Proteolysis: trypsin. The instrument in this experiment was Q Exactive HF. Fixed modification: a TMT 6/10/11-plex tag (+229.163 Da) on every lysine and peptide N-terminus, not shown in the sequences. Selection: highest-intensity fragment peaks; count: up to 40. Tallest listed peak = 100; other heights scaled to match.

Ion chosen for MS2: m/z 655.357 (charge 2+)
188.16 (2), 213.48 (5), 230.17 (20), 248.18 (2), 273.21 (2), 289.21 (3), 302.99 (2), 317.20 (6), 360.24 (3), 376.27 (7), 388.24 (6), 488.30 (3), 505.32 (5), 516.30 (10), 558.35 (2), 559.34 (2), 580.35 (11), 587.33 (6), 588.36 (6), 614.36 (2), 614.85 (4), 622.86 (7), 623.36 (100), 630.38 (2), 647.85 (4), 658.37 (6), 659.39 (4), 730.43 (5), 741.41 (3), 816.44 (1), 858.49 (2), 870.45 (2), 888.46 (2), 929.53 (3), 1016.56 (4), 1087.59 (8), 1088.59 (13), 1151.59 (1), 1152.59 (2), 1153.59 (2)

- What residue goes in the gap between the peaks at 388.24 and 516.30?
  Difference 128.06, in line with glutamine (Q) (residue mass 128.06).

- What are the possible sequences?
  1) SAQAAM[Oxidation]EK [99%]

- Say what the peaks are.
  230.17 -> intact tag, 289.21 -> a1, 317.20 -> b1, 360.24 -> a2, 376.27 -> y1, 388.24 -> b2, 488.30 -> a3, 505.32 -> y2, 516.30 -> b3, 559.34 -> a4, 587.33 -> b4, 588.36 -> y3-64, 623.36 -> precursor-64^2+, 630.38 -> a5, 658.37 -> b5, 659.39 -> y4-64, 730.43 -> y5-64, 741.41 -> b6-64, 858.49 -> y6-64, 870.45 -> b7-64, 929.53 -> y7-64